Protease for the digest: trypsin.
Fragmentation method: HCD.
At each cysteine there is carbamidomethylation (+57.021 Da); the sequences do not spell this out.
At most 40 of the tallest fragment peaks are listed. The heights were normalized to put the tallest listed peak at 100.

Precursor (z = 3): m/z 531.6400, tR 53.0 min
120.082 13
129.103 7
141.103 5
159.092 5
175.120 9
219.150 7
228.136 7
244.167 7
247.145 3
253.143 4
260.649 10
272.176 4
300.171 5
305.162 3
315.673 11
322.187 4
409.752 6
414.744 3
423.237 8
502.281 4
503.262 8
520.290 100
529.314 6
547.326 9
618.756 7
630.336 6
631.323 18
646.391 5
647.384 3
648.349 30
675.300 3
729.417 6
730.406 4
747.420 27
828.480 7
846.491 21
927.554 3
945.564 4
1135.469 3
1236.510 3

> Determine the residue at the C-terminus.
It is arginine (R).

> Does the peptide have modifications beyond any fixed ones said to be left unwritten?
None.

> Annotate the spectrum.
y1 175.12; y2 322.19; y3 423.24; y4 520.29; y4 2+ 260.65; y5 648.35; b2 300.17; b6 747.42; b7 846.49; b8 945.56; y2-NH3 305.16; y4-H2O 502.28; y4-NH3 503.26; y5-H2O 630.34; y5-NH3 631.32; y5-H2O 2+ 315.67; b6-H2O 729.42; b7-H2O 828.48; b7-H2O 2+ 414.74; b8-H2O 927.55; a2 272.18; internal-VQ 228.14; immonium F 120.08; immonium W 159.09

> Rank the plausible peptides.
LWKAFTVVQPTFR
Estimated confidence: secure

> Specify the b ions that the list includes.
b2, b6, b7 and b8.

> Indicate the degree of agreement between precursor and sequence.
Calculated m/z 531.6364 implies an error of +6.7 ppm.

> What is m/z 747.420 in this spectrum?
Peak m/z 747.420 -> b6: the first 6 residues (LWKAFT), charge 1+.